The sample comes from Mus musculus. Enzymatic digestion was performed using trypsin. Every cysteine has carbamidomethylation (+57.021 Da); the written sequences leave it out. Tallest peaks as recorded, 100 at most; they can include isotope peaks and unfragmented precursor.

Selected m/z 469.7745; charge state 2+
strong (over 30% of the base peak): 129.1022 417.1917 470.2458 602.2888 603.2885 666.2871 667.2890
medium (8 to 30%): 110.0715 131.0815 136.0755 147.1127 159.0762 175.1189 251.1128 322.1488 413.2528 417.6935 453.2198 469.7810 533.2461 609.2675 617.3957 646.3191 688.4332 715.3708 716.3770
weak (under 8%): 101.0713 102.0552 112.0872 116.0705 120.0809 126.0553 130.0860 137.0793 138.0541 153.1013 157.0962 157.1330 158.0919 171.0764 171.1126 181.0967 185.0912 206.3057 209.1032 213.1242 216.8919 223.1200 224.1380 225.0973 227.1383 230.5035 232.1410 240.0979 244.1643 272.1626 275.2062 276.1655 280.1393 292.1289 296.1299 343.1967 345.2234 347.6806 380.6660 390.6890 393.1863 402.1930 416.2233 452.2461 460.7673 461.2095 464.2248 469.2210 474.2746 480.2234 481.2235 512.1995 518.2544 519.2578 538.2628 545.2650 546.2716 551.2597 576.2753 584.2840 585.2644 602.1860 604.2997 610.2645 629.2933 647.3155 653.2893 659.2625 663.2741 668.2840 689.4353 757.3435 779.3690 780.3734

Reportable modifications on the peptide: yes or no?
Yes. Reportable: acetylation on the N-terminus.

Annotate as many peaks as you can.
y1 = 147.11, y2 = 275.21, y6 = 617.40, y7 = 688.43, y8^2 = 413.25, b2 = 251.11, b3 = 322.15, b4 = 393.19, b5 = 464.22, b6 = 551.26, y1-H2O = 129.10, y1-NH3 = 130.09, b6-H2O = 533.25, b7-H2O = 646.32, a2 = 223.12, p-H2O^2 = 460.77, Imm-H = 110.07, y7 13C = 689.44

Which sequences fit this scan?
[Acetyl]-AHAAASIKK (prob. 99%)